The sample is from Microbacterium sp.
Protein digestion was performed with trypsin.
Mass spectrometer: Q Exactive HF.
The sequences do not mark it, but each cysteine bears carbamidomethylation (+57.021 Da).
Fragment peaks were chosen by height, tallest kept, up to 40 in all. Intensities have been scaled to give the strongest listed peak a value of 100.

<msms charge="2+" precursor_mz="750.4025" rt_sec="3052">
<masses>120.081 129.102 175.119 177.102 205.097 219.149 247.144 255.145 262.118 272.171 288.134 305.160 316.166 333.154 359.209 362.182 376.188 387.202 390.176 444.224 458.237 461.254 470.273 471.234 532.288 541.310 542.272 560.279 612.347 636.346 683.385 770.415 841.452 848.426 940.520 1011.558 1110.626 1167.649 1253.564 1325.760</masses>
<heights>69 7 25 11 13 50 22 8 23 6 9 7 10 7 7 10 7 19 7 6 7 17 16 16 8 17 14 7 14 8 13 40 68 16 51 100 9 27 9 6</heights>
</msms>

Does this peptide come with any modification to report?
The answer is no.

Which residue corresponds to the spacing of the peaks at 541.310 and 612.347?
The spacing of 71.037 matches alanine (A), whose residue mass is 71.037.

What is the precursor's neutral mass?
Applying (m/z − 1.00728) × 2 yields 1498.790 Da.

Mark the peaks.
1011.558 → y11
120.081 → immonium F
841.452 → y9
940.520 → y10
770.415 → y8
1167.649 → y13
175.119 → y1
262.118 → b3
541.310 → y5
470.273 → y4
471.234 → b6-H2O
612.347 → y6
542.272 → b7-H2O
683.385 → y7
205.097 → b2
177.102 → a2
362.182 → a5
1110.626 → y12
532.288 → a7
255.145 → y2-NH3
333.154 → b4
305.160 → a4
390.176 → b5
560.279 → b7
272.171 → y2

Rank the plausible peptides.
GFGAGVAVASAAAPTPR 99%

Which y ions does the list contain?
y1, y2, y4, y5, y6, y7, y8, y9, y10, y11, y12 and y13.

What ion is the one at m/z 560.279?
The ion b7 gives the peak at m/z 560.279; it corresponds to the first 7 residues (GFGAGVA), charge 1+.